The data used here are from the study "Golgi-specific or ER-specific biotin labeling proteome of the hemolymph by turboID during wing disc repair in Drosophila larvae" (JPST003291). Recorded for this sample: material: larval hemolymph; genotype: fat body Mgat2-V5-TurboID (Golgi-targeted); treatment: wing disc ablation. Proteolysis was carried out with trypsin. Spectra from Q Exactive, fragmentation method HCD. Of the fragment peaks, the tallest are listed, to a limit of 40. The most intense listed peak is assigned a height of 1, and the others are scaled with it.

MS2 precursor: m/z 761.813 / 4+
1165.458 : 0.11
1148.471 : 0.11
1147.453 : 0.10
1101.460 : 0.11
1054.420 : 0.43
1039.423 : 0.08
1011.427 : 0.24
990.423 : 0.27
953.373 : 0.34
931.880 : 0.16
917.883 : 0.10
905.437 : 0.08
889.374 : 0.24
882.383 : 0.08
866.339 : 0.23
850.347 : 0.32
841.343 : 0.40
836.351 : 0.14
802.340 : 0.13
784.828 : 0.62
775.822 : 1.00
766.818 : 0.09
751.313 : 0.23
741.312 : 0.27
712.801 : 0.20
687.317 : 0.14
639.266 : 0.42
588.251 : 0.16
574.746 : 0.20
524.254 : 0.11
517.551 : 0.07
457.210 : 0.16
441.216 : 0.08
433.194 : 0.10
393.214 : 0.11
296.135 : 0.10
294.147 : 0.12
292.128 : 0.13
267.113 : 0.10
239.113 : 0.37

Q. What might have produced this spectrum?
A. THGHGQTYEHEFGSMYQTSDYMYM[+15.9949]K
Estimated confidence: fairly confident

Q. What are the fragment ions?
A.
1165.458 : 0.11 y9-NH3
1148.471 : 0.11 unassigned
1147.453 : 0.10 b20 2+
1101.460 : 0.11 unassigned
1054.420 : 0.43 y8
1039.423 : 0.08 unassigned
1011.427 : 0.24 b9
990.423 : 0.27 y8-CH4SO
953.373 : 0.34 y7
931.880 : 0.16 b16 2+
917.883 : 0.10 unassigned
905.437 : 0.08 unassigned
889.374 : 0.24 y7-CH4SO
882.383 : 0.08 b8
866.339 : 0.23 y6
850.347 : 0.32 b15 2+
841.343 : 0.40 b15-H2O 2+
836.351 : 0.14 unassigned
802.340 : 0.13 y6-CH4SO
784.828 : 0.62 b14 2+
775.822 : 1.00 b14-H2O 2+
766.818 : 0.09 unassigned
751.313 : 0.23 y5
741.312 : 0.27 b13 2+
712.801 : 0.20 b12 2+
687.317 : 0.14 y5-CH4SO
639.266 : 0.42 b11 2+
588.251 : 0.16 y4
574.746 : 0.20 b10 2+
524.254 : 0.11 y4-CH4SO
517.551 : 0.07 unassigned
457.210 : 0.16 y3
441.216 : 0.08 unassigned
433.194 : 0.10 b4
393.214 : 0.11 y3-CH4SO
296.135 : 0.10 b3
294.147 : 0.12 y2
292.128 : 0.13 YQ internal
267.113 : 0.10 unassigned
239.113 : 0.37 b2